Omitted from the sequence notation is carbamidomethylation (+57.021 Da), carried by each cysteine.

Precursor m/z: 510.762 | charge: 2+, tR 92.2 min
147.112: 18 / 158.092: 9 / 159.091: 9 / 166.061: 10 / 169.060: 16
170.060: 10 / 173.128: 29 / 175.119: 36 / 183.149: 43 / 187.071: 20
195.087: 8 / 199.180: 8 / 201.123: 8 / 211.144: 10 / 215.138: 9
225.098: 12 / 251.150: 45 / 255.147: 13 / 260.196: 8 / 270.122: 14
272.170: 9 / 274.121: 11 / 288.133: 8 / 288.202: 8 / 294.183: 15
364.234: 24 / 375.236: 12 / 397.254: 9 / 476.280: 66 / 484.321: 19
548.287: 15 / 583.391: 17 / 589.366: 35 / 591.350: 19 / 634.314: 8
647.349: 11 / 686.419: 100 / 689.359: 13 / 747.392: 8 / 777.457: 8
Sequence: ICIWDVSK
ID confidence: probable
Also possible: nothing close
Mods: only the fixed ones; Formula: C46H73N11O13S; Bond coverage: 3 of 7; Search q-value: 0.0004; Protein's organism: Homo sapiens; Order taken from the database: I1-C2, W4-S7
Fragment assignments: 147.112 y1 | 159.091 imm(W) | 274.121 b2 | 634.314 y5 | 747.392 y6

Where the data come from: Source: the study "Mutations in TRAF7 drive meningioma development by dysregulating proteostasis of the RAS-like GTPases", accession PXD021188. The sample under study is from Homo sapiens. Recorded for this sample: material: primary meningeal cells; extract: tryptic digest, total proteome. Proteolysis was carried out with trypsin. For these measurements the instrument was Q Exactive HF.